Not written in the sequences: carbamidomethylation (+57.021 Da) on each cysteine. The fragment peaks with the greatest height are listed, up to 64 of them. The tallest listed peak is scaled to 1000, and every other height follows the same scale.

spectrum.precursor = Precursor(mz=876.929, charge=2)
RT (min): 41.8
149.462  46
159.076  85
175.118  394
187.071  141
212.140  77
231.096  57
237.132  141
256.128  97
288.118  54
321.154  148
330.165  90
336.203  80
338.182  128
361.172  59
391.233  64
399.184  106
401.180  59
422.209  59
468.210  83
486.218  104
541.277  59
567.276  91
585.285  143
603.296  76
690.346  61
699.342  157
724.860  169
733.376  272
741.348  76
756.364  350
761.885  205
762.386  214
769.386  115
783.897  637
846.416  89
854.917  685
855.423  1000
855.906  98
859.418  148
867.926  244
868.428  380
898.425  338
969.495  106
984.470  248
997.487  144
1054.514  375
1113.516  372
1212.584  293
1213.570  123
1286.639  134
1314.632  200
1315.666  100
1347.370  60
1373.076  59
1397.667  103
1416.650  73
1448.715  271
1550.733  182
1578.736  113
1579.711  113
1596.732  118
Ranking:
- GETPRVEEVGPYTYR - very high, 99%
PTMs: none; Molecular formula: C77H117N21O26; Share of listed intensity explained: 57%; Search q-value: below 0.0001; Source protein: Lysosome membrane protein 2 (SCARB2, Q14108); Species: Homo sapiens; Precursor neutral mass: 1751.843 Da
Interpreted peaks:
159.08 → a2
175.12 → y1
187.07 → b2
231.10 → int ET
288.12 → b3
321.15 → y2-NH3
338.18 → y2
541.28 → b5
567.28 → b11-H2O^2
699.34 → y5
724.86 → y12-NH3^2
733.38 → y12^2
756.36 → y6
769.39 → b7
783.90 → y13^2
867.93 → precursor-H2O^2
868.43 → precursor-H2O^2 iso1
898.43 → b8
969.50 → a9
984.47 → y8
997.49 → b9
1054.51 → b10
1113.52 → y9
1212.58 → y10
1286.64 → a12
1314.63 → b12
1397.67 → b13-H2O
1448.72 → y12-NH3
1578.74 → b14

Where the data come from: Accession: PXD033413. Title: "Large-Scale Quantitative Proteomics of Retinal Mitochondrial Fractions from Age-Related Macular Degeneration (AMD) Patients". Species: Homo sapiens. Peptides were produced with trypsin as the protease. The instrument in this experiment was Orbitrap Fusion Lumos.